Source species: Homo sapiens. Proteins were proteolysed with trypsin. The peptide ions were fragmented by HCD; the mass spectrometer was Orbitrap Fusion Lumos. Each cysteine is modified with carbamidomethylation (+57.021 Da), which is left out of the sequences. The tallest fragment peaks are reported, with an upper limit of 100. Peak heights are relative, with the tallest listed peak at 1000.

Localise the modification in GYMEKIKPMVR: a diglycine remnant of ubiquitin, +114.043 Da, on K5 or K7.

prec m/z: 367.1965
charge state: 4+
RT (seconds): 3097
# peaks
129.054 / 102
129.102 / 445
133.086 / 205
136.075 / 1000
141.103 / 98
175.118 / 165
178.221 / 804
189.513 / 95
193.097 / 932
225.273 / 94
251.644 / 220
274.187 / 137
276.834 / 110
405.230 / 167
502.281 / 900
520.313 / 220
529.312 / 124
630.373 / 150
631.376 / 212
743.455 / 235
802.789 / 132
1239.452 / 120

It is K5, and not K7, that fits y5 at 630.373 and y6 at 743.455. The site is K5: GYMEK[GG]IKPMVR.

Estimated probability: 0.95
Alternatives: GYMEKIK[GG]PMVR (0.05)
Fragment ions for the first candidate:
- 175.118: y1 +R
- 274.187: y2 +V
- 405.230: y3 +M
- 502.281: y4 +P
- 251.644: y4++
- 630.373: y5 +K
- 743.455: y6 +I
- 193.097: a2
- 136.075: imm(Y)